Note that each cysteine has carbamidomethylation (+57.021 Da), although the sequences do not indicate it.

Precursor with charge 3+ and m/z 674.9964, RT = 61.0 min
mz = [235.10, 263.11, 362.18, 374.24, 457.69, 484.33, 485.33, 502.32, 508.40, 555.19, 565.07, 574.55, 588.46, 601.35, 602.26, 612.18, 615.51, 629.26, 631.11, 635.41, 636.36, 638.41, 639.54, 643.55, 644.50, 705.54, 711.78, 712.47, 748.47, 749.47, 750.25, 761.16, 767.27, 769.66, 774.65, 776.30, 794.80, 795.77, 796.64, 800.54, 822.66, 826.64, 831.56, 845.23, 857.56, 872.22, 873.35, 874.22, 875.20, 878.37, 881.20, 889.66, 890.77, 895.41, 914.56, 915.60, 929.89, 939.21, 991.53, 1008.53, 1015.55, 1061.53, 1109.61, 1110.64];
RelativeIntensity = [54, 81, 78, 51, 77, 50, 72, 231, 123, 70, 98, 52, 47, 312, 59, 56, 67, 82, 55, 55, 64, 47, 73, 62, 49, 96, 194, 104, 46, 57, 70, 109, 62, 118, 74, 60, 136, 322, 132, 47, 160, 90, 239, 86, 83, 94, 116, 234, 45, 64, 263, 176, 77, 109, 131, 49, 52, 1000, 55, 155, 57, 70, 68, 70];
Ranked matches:
* DFVNCMGALTGGQAVQQVK (99%)
Modified residues: only the fixed ones; Formula: C85H139N25O28S2; Theoretical neutral mass: 2021.9663 Da; Precursor mass error: +0.5 ppm; Explained intensity: 62%; Backbone bonds with an ion: 15 of 18; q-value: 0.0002; Observed mass: 2021.967 Da; Residues whose order the peaks leave open: D1-F2, G7-A8, Q13-A14
Fragment annotation: 235.10 a2, 263.11 b2, 362.18 b3, 374.24 y3, 484.33 y4-H2O, 485.33 y4-NH3, 502.32 y4, 508.40 y10++, 565.07 y11++, 601.35 y5, 602.26 y5 iso1, 629.26 y13++, 636.36 b5, 711.78 b14++, 750.25 b6-NH3, 767.27 b6, 774.65 y15++, 800.54 y7, 822.66 y16-H2O++, 831.56 y16++, 857.56 y8, 872.22 y17-H2O++, 878.37 b8-NH3, 881.20 y17++, 889.66 b17++, 895.41 b8, 914.56 y9, 915.60 y9 iso1, 939.21 b18++, 1008.53 b9, 1015.55 y10, 1109.61 b10, 1110.64 y11-H2O

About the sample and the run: Protease: trypsin. Fragment masses are of low resolution, good to about 0.5 m/z.